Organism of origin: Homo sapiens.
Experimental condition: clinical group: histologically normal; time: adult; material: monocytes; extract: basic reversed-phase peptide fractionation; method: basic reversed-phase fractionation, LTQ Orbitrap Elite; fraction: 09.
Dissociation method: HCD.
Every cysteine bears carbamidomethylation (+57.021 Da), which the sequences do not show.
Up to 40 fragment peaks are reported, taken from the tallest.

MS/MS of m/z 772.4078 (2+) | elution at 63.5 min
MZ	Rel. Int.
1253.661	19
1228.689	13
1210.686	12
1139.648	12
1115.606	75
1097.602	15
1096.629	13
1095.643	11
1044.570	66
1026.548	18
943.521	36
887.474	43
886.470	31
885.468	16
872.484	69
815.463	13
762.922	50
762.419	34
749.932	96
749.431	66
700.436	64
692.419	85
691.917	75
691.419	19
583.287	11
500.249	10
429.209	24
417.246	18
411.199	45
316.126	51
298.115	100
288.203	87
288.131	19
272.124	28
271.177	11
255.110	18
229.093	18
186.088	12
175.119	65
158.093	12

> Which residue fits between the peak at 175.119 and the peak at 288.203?
Gap 113.084: leucine or isoleucine (L/I), residue mass 113.084.

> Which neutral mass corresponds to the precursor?
By the relation M = (m/z − 1.00728) × 2, M is 1542.801 Da.

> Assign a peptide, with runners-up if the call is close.
[+43.0058]-ANSLATAGDGLIELR (99%)

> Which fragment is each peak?
175.119 = y1+; 288.203 = y2+; 417.246 = y3+; 700.436 = y6+; 815.463 = y7+; 872.484 = y8+; 943.521 = y9+; 1044.570 = y10+; 1115.606 = y11+; 1228.689 = y12+; 229.093 = b2+; 316.126 = b3+; 429.209 = b4+; 500.249 = b5+; 158.093 = y1-NH3+; 271.177 = y2-NH3+; 1097.602 = y11-H2O+; 1210.686 = y12-H2O+; 298.115 = b3-H2O+; 411.199 = b4-H2O+; 583.287 = b6-H2O+; 288.131 = a3+

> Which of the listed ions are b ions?
b2, b3, b4 and b5.

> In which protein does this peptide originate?
Prohibitin 1 (PHB1, P35232), residues 225 to 239.

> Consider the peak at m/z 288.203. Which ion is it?
Ion: y2+. m/z: 288.203. Corresponds to the last 2 residues (LR), charge 1+.